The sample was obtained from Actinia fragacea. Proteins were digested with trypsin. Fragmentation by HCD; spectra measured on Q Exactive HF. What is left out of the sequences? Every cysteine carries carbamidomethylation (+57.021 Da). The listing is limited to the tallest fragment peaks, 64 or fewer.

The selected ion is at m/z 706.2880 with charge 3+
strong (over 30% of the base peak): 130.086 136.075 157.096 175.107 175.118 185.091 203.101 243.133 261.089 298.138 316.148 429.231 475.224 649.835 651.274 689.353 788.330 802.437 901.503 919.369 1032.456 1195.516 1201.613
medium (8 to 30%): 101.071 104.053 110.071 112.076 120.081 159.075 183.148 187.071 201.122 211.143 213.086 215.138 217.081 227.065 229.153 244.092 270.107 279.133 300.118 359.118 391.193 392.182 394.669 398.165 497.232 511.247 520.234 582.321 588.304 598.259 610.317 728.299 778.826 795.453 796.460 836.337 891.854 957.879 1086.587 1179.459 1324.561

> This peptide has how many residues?
Peptide length = 17 residues.

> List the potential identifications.
TTDQDTMEYIMHMETDR - near certain

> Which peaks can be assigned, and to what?
  101.071 immonium Q
  104.053 immonium M
  110.071 immonium H
  136.075 immonium Y
  175.107 a2
  175.118 y1
  185.091 b2-H2O
  203.101 b2
  300.118 b3-H2O
  359.118 int. DQD
  391.193 y3
  394.669 y6++
  520.234 y4
  598.259 y9++
  651.274 y5
  728.299 y11++
  778.826 y12++
  788.330 y6
  836.337 y13++
  891.854 y14-NH3++
  919.369 y7
  957.879 y15++
  1032.456 y8
  1195.516 y9
  1324.561 y10

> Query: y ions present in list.
y1, y3, y4, y5, y6, y7, y8, y9, y10, y11, y12, y13 and y15.

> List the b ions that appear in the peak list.
b2.

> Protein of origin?
THAP domain-containing protein 4-like (LOC116291169, A0A6P8HNA9, Actinia tenebrosa), residues 157 to 173.